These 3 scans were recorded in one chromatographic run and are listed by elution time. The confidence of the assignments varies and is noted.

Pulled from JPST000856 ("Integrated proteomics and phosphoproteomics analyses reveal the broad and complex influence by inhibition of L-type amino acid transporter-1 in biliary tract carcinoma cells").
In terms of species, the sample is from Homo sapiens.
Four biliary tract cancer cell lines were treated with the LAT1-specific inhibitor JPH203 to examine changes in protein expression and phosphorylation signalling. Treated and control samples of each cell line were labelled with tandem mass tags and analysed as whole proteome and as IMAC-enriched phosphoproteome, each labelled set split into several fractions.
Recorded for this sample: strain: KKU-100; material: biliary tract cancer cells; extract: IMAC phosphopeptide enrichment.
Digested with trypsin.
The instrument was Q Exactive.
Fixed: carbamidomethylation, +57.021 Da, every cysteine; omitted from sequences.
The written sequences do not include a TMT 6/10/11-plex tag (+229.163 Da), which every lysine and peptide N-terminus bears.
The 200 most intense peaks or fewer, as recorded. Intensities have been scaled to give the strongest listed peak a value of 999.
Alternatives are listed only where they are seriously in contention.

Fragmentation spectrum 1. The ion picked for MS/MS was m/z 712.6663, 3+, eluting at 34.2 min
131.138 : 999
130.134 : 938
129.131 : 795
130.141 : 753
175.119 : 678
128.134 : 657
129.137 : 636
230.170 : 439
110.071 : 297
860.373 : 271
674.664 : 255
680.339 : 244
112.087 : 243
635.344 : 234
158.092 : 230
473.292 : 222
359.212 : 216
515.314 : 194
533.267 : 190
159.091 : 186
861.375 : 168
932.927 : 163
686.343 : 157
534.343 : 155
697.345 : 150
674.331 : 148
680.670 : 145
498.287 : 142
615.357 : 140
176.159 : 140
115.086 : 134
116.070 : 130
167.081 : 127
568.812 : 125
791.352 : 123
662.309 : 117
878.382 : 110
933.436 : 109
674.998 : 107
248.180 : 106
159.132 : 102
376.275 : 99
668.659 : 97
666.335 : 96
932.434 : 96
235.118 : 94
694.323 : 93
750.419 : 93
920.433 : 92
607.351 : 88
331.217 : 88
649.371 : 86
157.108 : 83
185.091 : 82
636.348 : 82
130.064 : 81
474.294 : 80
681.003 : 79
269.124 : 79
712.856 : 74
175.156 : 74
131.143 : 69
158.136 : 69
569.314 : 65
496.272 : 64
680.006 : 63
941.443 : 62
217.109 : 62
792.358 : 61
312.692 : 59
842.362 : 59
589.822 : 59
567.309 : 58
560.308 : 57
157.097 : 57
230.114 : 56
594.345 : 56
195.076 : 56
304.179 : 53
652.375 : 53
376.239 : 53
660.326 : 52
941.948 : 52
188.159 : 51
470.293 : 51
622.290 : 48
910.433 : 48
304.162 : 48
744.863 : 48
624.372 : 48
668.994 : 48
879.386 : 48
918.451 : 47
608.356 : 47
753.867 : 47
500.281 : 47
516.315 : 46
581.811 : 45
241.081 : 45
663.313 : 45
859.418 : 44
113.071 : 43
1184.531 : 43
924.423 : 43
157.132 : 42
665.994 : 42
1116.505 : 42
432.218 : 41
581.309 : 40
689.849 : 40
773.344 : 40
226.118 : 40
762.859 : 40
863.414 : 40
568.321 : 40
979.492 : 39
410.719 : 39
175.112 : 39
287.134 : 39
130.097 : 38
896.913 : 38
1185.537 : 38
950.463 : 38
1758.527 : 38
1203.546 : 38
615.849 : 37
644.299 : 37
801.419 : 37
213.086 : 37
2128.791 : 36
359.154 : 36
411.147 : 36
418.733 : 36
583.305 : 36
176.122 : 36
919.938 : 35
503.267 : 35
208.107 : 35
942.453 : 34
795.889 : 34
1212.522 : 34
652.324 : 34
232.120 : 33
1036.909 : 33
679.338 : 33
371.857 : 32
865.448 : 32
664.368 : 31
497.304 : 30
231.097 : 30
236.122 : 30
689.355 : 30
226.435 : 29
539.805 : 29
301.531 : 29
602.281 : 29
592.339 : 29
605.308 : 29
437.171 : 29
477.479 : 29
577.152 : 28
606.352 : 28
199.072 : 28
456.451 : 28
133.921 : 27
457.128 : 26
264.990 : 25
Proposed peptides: {"ERHPSWRS(ph)EETQER": "more likely than not", "ERHPS(ph)WRSEETQER": "less likely"}
The peaks do not settle the modification site.
From protein: Eukaryotic translation initiation factor 4B (EIF4B, P23588)
Peak identities (best match): immonium H = 110.071, immonium R-NH3 = 112.087, reporter ion = 128.134, reporter ion = 129.131, reporter ion = 129.137, reporter ion = 130.134, reporter ion = 130.141, reporter ion = 131.138, reporter ion = 131.143, y1-H2O = 157.108, y1-NH3 = 158.092, immonium W = 159.091, y1 = 175.119, y1 M+1 = 176.122, tag ion = 230.170, y2-NH3 = 287.134, y2 = 304.162, a1 = 331.217, int. ETQ = 359.154, b1 = 359.212, b5^2+ = 418.733, y3 = 432.218, b2-H2O = 497.304, b2-NH3 = 498.287, b2 = 515.314, b2 M+1 = 516.315, y4 = 533.267, b7-NH3^2+ = 581.309, b7-NH3^2+ M+1 = 581.811, b7^2+ = 589.822, a3 = 624.372, b3-NH3 = 635.344, b3-NH3 M+1 = 636.348, y5-H2O = 644.299, b3 = 652.375, y5 = 662.309, y5 M+1 = 663.313, p-H3PO4^3+ = 680.006, y6-H2O = 773.344, y6 = 791.352, y6 M+1 = 792.358, y7-H3PO4 = 860.373, y7-H3PO4 M+1 = 861.375

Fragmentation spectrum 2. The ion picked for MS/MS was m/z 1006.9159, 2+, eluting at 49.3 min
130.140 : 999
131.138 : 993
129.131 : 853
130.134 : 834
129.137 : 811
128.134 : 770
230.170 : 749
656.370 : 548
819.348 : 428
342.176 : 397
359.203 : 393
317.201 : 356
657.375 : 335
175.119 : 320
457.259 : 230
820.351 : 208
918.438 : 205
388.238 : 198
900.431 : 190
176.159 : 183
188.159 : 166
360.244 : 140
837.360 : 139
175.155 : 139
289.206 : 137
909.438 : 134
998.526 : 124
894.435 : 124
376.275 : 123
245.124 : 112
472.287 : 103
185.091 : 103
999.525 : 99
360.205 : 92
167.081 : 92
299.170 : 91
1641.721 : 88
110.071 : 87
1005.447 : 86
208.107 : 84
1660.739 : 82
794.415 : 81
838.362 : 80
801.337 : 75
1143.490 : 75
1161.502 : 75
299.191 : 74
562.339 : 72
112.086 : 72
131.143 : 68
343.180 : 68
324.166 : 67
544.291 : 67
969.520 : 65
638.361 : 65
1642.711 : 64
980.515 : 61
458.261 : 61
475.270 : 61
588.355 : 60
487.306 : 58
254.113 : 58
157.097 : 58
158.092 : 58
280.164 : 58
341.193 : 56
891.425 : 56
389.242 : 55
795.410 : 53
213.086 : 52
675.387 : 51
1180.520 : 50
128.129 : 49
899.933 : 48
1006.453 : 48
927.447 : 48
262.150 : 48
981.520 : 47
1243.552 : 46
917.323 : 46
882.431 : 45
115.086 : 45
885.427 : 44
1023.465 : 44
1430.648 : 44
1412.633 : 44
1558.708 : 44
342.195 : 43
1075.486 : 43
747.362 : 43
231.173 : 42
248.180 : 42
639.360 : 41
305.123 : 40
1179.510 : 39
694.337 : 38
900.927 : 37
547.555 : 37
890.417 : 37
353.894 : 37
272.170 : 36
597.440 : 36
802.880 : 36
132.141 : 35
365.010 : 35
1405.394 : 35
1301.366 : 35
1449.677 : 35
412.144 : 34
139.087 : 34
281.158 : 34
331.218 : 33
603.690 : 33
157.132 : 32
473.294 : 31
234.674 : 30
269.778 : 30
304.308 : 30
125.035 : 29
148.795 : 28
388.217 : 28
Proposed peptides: {"SASS(ph)CDVSSS(ph)PSLPSR": "about even", "SASS(ph)CDVS(ph)SSPSLPSR": "less likely", "SASS(ph)CDVSS(ph)SPSLPSR": "less likely", "SAS(ph)SCDVSSS(ph)PSLPSR": "less likely"}
The peaks do not settle the modification site.
From protein: GATOR1 complex protein DEPDC5 (DEPDC5, O75140)
Peak identities (best match): immonium R-NH3 = 112.086, reporter ion = 128.129, reporter ion = 128.134, reporter ion = 129.131, reporter ion = 129.137, reporter ion = 130.134, reporter ion = 130.140, reporter ion = 131.138, reporter ion = 131.143, reporter ion M+1 = 132.141, int. PS-CO = 157.097, y1-NH3 = 158.092, int. PS-H2O = 167.081, y1 = 175.119, int. PS = 185.091, tag ion = 230.170, tag ion M+1 = 231.173, y2-NH3 = 245.124, y2 = 262.150, a1 = 289.206, b1 = 317.201, y3-H2O = 341.193, y3-NH3 = 342.176, y3-NH3 M+1 = 343.180, y3 = 359.203, y3 M+1 = 360.205, a2 = 360.244, b2 = 388.238, b2 M+1 = 389.242, b3-H2O = 457.259, b3-H2O M+1 = 458.261, y4 = 472.287, y4 M+1 = 473.294, b3 = 475.270, b4-H3PO4 = 544.291, y6-H2O = 638.361, y6-H2O M+1 = 639.360, y6 = 656.370, y6 M+1 = 657.375, b6-H3PO4 = 819.348, b6-H3PO4 M+1 = 820.351, b6 = 917.323, y10-H3PO4 = 998.526, y10-H3PO4 M+1 = 999.525

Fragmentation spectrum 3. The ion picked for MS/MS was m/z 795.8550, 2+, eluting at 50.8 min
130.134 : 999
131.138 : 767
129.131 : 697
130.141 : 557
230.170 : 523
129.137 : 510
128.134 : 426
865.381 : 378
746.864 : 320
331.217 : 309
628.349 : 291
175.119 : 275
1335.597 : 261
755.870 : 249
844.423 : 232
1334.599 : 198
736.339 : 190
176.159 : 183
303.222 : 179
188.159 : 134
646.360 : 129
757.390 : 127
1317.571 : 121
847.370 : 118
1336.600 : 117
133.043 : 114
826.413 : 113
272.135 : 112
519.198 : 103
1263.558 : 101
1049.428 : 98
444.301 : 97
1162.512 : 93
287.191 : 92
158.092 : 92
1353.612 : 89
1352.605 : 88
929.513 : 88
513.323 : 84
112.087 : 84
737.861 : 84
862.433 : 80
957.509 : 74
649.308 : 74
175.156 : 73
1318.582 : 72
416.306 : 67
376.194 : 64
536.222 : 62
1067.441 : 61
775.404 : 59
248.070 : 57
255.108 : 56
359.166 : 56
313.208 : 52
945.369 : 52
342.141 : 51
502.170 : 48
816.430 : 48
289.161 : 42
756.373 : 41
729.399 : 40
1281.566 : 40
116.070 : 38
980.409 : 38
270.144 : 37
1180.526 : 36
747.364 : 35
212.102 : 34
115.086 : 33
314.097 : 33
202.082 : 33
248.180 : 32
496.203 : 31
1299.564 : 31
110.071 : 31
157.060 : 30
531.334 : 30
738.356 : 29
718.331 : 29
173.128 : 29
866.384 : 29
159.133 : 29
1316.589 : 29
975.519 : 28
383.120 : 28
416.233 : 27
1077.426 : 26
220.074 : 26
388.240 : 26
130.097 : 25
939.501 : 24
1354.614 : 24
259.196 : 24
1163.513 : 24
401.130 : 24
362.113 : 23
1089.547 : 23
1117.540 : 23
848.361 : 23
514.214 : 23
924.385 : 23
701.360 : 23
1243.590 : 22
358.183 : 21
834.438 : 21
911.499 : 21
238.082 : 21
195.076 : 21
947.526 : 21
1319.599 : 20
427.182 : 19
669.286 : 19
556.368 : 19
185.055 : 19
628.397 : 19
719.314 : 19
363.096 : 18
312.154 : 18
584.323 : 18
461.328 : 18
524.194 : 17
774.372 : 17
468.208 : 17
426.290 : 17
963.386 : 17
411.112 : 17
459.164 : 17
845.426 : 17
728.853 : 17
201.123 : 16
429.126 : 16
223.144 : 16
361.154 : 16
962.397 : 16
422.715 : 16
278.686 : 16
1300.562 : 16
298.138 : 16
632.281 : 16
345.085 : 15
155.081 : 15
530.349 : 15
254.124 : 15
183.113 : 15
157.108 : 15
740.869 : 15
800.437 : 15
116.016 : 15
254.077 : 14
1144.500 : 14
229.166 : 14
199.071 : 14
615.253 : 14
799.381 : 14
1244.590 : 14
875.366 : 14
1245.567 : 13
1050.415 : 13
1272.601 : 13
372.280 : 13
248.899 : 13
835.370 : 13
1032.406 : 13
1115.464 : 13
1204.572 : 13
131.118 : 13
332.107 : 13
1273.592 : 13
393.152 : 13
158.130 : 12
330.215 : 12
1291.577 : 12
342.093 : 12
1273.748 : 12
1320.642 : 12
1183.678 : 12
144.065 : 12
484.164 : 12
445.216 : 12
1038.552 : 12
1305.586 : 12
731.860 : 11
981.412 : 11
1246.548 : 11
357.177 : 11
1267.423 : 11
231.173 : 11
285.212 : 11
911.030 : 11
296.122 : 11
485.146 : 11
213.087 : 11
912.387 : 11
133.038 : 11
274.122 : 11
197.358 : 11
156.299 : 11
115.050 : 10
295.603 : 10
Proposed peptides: {"TLS(ph)DESICSNR": "highly likely"}
Monoisotopic mass: 1589.6959 Da; From protein: Signal-induced proliferation-associated 1-like protein 2 (SIPA1L2, Q9P2F8); Order not fixed by the main ion series: none
Peak identities: immonium R-NH3 = 112.087, reporter ion = 128.134, reporter ion = 129.131, reporter ion = 129.137, reporter ion = 130.134, reporter ion = 130.141, reporter ion = 131.138, immonium C(cam) = 133.043, y1-H2O = 157.108, y1-NH3 = 158.092, int. SI-CO = 173.128, y1 = 175.119, int. SI-H2O = 183.113, int. SI = 201.123, int. SN = 202.082, int. CS-CO = 220.074, tag ion = 230.170, tag ion M+1 = 231.173, int. CS = 248.070, y2-NH3 = 272.135, int. IC = 274.122, y2 = 289.161, a1 = 303.222, int. DES-H2O = 314.097, b1 = 331.217, int. DES = 332.107, y3-H2O = 358.183, y3-NH3 = 359.166, int. SIC = 361.154, int. CSN = 362.113, y3 = 376.194, a2 = 416.306, b2-H2O = 426.290, b2 = 444.301, b3-H3PO4 = 513.323, y4-NH3 = 519.198, y4 = 536.222, b4-H3PO4 = 628.349, y5-NH3 = 632.281, y5 = 649.308, y6-H2O = 718.331, y6-NH3 = 719.314, y6 = 736.339, p-H3PO4^2+ = 746.864, p-H3PO4^2+ M+1 = 747.364, b5-H3PO4 = 757.390, b6-H3PO4 = 844.423, b6-H3PO4 M+1 = 845.426, y7-H2O = 847.370, y7-NH3 = 848.361, y7 = 865.381, y7 M+1 = 866.384, b6-H2O = 924.385, b7-H3PO4 = 957.509, y8-H2O = 962.397, y8-NH3 = 963.386, y8 = 980.409, y8 M+1 = 981.412, y9-H3PO4 = 1049.428, b8-H3PO4 = 1117.540, y10-H3PO4 = 1162.512, y10-H3PO4 M+1 = 1163.513, b9-H3PO4 = 1204.572